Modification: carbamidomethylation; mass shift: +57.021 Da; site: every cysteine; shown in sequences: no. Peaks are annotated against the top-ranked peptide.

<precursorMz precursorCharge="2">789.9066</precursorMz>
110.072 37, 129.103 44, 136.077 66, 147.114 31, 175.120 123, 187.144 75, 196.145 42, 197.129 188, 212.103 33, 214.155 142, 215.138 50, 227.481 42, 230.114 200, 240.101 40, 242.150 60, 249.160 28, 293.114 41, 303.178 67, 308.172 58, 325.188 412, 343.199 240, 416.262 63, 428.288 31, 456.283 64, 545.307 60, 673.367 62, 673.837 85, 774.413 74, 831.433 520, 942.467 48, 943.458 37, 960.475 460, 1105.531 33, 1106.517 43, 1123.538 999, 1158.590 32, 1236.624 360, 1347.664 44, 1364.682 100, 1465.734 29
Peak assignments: y1 +R = 175.120, y2 +Q = 303.178, y3 +I = 416.262, y4 +E = 545.307, y5 +Q = 673.367, y6 +T = 774.413, y7 +G = 831.433, y8 +E = 960.475, y9 +Y = 1123.538, y10 +I = 1236.624, y11 +Q = 1364.682, y12 +T = 1465.734, b2 +IT = 215.138, b3 +Q = 343.199, b4 +I = 456.283, y8-H2O = 942.467, y8-NH3 = 943.458, y9-H2O = 1105.531, y9-NH3 = 1106.517, y11-NH3 = 1347.664, y11-H2O 2+ = 673.837, b2-H2O = 197.129, b3-H2O = 325.188, a2 = 187.144, a4 = 428.288, int(TQ-H2O) = 212.103, int(QI-CO) = 214.155, int(TQ) = 230.114, int(QI) = 242.150, int(YE) = 293.114, Y immonium = 136.077
Best hit: ITQIYEGTQEIQR
Confidence in the match: 99%
Close rivals: none
Modifications: none
Molecular formula: C68H111N19O24
Monoisotopic mass: 1577.8049 Da
Cleavages seen: 12 of 12
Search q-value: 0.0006
Precursor neutral mass: 1577.799 Da

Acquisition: Digested with trypsin. Setup: Q Exactive HF, HCD.